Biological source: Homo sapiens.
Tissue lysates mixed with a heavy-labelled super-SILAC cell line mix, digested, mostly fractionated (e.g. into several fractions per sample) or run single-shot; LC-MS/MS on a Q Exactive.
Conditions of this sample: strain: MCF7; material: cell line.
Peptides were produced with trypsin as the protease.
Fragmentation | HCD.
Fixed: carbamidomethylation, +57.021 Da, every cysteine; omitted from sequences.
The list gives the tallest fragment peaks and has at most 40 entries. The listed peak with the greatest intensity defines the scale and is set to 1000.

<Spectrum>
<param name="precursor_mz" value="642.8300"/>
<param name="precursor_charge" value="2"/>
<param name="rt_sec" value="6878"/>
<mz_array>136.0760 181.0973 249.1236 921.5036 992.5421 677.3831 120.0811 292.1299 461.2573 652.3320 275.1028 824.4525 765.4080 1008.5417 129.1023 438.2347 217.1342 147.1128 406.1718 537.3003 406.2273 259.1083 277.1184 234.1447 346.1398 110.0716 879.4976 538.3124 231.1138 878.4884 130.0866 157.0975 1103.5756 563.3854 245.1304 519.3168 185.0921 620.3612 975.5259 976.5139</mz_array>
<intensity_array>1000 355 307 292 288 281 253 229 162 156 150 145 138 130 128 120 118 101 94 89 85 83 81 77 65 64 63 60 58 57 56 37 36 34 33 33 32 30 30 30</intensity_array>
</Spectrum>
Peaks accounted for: 147.11 y1 +K, 234.14 y2 +S, 438.23 y4 +GF, 537.30 y5 +V, 652.33 y6 +D, 765.41 y7 +I, 878.49 y8 +L, 992.54 y9 +N, 292.13 b2 +YQ, 406.17 b3 +N, 129.10 y1-H2O, 130.09 y1-NH3, 975.53 y9-NH3, 1103.58 y10-NH3, 275.10 b2-NH3, 157.10 int. VG, 120.08 F immonium, 136.08 Y immonium, 879.50 y8 M+1
Proposed sequence: YQNLIDVGFSK selected as M+1 (prob. 90%)
PTMs: none | Calculated monoisotopic mass: 1282.6558 Da | Matched intensity: 56% | Bonds covered: 8 of 10 | Taxon: Homo sapiens | Neutral mass: 1283.645 Da (M+1 peak)